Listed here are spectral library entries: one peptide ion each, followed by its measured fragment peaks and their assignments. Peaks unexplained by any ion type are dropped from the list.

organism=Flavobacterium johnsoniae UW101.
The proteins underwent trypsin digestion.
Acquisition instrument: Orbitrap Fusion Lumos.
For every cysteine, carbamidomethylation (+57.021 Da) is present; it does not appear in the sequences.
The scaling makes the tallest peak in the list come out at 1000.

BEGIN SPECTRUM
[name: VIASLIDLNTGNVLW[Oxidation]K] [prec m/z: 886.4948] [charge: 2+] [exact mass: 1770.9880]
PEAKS
- 147.11 92 (y1)
- 159.08 89 (internal AS)
- 173.13 108 (internal SL-28)
- 185.13 84 (internal IA)
- 185.16 1000 (a2)
- 186.12 113 (internal NV-28)
- 201.12 110 (internal SL)
- 213.16 994 (b2)
- 214.12 107 (internal NV)
- 229.12 130 (internal ID)
- 254.15 510 (internal IAS-18)
- 271.14 89 (internal GNV)
- 272.16 302 (internal IAS)
- 273.12 92 (internal NTG)
- 284.20 260 (b3)
- 316.17 115 (internal LW[Oxidation])
- 331.17 702 (y2-18)
- 342.20 111 (internal LID)
- 349.19 250 (y2)
- 353.22 507 (b4-18)
- 371.23 360 (b4)
- 372.19 106 (internal TGNV)
- 385.24 170 (internal IASL)
- 462.27 282 (y3)
- 466.30 187 (b5-18)
- 484.31 142 (b5)
- 561.34 162 (y4)
- 732.40 158 (y6)
- 833.45 228 (y7)
- 930.46 136 (y8-17)
- 947.49 228 (y8)
- 1060.57 205 (y9)
- 1158.58 89 (y10-17)
- 1175.60 404 (y10)
- 1288.68 297 (y11)
END SPECTRUM
Conf.: 90%